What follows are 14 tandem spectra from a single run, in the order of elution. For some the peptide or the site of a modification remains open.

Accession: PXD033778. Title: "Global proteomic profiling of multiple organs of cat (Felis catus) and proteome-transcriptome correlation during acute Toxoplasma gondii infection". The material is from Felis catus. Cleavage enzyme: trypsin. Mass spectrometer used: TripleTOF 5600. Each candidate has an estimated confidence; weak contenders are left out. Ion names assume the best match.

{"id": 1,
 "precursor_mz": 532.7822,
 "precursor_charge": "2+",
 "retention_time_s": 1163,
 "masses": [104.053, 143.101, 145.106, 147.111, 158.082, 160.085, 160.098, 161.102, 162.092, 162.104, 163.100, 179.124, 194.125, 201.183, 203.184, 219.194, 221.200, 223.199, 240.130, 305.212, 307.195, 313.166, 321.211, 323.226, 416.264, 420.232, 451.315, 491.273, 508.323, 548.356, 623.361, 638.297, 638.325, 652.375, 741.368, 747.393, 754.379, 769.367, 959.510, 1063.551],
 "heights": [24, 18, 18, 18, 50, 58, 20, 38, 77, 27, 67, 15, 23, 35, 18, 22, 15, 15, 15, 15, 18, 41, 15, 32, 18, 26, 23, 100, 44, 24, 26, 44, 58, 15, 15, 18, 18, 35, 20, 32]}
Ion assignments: no assignments
Possible sequences: no peptide assigned

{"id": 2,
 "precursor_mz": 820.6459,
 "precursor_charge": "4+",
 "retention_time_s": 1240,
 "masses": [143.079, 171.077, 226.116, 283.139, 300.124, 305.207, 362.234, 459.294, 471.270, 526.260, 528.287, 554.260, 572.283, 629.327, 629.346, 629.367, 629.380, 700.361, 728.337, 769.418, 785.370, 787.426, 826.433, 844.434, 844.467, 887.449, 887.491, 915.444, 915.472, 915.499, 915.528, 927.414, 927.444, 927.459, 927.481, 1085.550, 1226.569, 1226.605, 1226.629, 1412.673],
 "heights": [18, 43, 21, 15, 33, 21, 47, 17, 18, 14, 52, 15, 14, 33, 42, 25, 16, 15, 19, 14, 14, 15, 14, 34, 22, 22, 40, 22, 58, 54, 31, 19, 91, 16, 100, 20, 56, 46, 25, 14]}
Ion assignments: no assignments
Possible sequences: no reliable match

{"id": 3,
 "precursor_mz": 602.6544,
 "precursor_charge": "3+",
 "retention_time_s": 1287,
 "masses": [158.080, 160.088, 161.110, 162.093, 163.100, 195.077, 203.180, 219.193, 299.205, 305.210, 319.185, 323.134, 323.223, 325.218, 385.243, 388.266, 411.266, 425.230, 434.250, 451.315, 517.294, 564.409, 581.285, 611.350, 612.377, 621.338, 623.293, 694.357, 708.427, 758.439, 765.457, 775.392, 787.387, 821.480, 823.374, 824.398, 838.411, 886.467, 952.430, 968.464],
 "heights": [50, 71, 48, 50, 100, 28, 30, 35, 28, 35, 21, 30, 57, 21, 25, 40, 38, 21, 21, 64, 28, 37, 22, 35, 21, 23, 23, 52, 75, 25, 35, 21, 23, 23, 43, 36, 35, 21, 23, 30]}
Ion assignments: no assignments
Possible sequences: no confident match

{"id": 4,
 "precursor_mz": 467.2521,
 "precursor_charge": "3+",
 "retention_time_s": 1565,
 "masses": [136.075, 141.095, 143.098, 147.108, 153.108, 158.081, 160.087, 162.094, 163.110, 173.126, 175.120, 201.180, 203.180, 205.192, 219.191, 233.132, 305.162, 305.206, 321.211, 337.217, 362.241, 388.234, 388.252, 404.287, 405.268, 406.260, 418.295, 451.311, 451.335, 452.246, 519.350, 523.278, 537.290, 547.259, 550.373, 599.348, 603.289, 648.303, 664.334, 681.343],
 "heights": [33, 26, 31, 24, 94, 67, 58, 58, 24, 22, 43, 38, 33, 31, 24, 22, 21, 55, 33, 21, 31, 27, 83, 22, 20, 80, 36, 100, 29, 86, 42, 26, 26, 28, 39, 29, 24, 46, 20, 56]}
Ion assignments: no assignments
Possible sequences: not identified

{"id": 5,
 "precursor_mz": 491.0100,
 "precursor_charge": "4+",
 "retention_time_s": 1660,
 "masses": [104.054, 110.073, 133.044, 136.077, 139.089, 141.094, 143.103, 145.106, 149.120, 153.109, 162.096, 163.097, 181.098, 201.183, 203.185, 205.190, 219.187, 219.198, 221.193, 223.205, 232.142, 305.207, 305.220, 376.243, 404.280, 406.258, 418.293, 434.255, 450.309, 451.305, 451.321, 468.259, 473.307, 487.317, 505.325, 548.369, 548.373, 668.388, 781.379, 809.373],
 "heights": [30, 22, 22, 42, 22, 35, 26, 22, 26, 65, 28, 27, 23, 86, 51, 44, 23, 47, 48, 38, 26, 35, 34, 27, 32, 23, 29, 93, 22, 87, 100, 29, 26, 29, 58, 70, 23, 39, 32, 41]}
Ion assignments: 451.321 y1 +K[+304.2054], 548.369 y2 +P, 434.255 b1 +[+304.2054]-E, 809.373 b5, 406.258 a1, 781.379 a5, 104.054 M immonium, 133.044 C(cam) immonium
Possible sequences:
#1 [+304.2054]-EGC[+57.0215]SAMQPTFPK[+304.2054] | 50%

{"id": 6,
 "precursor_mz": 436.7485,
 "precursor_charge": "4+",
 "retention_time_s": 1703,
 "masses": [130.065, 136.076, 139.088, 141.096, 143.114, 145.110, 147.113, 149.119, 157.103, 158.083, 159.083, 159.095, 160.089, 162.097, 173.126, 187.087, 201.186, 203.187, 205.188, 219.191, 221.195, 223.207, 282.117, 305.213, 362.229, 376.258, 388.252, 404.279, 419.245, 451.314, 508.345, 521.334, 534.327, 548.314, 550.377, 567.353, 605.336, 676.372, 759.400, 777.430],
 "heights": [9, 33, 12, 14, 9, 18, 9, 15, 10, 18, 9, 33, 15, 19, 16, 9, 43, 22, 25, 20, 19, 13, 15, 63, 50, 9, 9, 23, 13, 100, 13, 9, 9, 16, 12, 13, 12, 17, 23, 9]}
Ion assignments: no assignments
Possible sequences: no peptide assigned

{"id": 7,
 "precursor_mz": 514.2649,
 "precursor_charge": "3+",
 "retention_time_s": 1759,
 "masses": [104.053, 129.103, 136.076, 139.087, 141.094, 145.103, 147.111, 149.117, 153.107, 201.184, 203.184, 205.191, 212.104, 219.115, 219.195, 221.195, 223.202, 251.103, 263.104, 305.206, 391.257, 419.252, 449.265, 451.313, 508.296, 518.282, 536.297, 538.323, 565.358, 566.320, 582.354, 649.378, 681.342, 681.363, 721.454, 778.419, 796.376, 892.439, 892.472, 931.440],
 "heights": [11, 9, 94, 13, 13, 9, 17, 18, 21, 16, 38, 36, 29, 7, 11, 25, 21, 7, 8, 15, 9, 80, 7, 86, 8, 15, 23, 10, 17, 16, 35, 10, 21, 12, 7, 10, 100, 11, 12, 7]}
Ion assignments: no assignments
Possible sequences: unidentified

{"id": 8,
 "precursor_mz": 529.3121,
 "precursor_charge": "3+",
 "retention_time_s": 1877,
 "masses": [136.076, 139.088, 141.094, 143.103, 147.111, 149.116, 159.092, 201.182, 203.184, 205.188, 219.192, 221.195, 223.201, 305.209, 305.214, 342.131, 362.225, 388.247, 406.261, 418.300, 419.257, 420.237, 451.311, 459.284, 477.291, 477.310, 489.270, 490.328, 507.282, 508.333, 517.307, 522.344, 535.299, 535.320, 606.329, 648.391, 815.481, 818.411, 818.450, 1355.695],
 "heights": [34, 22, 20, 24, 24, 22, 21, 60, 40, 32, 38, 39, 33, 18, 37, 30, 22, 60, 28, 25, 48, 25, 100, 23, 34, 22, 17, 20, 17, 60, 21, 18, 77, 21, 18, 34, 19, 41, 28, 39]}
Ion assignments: 451.311 y1 +K[+304.2054], 508.333 y2 +G, 477.291 b2 +[+304.2054]-TA, 818.411 b5 +PED, 459.284 b2-H2O, 305.209 tag ion
Possible sequences:
#1 [+304.2054]-TAPEDFLGK[+304.2054] | 80%

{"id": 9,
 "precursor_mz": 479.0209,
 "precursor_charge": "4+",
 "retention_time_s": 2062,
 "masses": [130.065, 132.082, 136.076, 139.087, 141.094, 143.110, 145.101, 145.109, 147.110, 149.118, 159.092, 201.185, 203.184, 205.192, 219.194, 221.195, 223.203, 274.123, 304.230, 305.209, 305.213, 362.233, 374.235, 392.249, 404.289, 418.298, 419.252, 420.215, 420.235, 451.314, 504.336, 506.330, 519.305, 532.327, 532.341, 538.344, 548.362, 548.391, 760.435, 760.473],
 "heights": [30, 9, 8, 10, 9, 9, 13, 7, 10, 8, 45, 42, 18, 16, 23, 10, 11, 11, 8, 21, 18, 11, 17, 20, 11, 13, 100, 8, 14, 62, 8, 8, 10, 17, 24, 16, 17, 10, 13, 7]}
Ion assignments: no assignments
Possible sequences: unknown

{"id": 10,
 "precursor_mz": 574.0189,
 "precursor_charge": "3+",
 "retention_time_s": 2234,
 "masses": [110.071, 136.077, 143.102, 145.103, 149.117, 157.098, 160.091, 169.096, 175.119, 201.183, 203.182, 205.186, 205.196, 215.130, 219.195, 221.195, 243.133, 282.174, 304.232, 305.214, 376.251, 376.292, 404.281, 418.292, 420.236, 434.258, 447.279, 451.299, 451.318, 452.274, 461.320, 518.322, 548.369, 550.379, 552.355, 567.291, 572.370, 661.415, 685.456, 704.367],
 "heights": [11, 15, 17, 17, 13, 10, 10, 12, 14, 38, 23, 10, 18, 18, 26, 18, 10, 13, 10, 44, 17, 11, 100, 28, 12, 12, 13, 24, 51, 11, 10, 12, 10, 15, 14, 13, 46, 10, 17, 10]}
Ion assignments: 451.318 y1 +K[+304.2054], 404.281 b1 +[+304.2054]-V, 572.370 b3 +PA, 685.456 b4 +L, 661.415 y3-NH3, 305.214 tag ion
Possible sequences:
#1 [+304.2054]-VPALLEDQVK[+304.2054] | 90%

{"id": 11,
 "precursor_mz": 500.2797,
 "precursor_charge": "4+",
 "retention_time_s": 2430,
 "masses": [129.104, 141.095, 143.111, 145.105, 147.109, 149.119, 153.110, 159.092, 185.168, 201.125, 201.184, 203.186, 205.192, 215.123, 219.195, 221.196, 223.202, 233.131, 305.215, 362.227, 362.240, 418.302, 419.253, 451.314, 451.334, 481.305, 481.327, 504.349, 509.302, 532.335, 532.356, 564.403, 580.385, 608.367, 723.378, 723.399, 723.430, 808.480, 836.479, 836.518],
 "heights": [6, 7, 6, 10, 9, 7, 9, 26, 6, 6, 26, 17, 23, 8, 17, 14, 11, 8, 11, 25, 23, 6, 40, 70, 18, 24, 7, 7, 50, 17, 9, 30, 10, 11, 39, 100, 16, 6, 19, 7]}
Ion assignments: 451.314 y1 +K[+304.2054], 723.430 y4 +QGS, 836.518 y5 +I, 418.302 b1 +[+304.2054]-I, 305.215 tag ion
Possible sequences:
#1 [+304.2054]-ISLDYHEIQGSK[+304.2054] | 20%
#2 [+304.2054]-NLWVNIDQMEK[+304.2054] | 15%

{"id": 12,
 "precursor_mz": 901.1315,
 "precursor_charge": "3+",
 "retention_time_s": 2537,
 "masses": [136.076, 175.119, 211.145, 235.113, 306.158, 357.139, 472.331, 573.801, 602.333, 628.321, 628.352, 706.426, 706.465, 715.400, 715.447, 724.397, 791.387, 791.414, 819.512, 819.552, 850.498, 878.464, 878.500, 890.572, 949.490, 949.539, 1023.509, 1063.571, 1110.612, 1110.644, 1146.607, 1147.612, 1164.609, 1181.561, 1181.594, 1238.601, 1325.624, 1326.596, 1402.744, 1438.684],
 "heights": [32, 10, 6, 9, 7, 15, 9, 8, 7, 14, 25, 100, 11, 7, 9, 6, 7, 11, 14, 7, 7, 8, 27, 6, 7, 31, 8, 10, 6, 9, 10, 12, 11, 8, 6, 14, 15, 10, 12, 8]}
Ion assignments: no assignments
Possible sequences: no confident match

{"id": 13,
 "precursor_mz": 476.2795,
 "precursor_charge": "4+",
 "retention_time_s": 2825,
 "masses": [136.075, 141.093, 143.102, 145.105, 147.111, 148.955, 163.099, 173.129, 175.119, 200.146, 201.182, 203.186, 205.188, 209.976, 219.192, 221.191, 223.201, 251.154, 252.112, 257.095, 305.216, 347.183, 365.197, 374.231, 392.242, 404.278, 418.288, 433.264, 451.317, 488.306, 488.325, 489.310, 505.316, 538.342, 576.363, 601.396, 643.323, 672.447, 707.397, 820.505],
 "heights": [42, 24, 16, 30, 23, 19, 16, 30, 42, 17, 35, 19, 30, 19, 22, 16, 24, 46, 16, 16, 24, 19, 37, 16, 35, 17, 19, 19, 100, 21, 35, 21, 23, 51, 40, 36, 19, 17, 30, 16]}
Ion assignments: 451.317 y1 +K[+304.2054], 392.242 b1 +[+304.2054]-S, 576.363 b3 +LA, 707.397 b4 +M, 136.075 Y immonium
Possible sequences:
#1 [+304.2054]-SLAMLQLYINK[+304.2054] | 30%

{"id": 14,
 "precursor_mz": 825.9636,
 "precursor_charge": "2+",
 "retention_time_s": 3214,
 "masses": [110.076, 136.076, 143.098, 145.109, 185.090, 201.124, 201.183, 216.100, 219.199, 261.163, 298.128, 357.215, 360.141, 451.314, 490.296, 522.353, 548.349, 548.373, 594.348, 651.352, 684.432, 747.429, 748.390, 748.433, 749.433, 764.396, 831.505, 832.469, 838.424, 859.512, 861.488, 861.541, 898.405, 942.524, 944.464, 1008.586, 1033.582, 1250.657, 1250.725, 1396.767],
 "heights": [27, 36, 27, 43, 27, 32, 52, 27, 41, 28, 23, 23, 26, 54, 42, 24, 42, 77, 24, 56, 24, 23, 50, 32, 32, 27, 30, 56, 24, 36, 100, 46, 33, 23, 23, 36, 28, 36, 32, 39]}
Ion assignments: no assignments
Possible sequences: no peptide assigned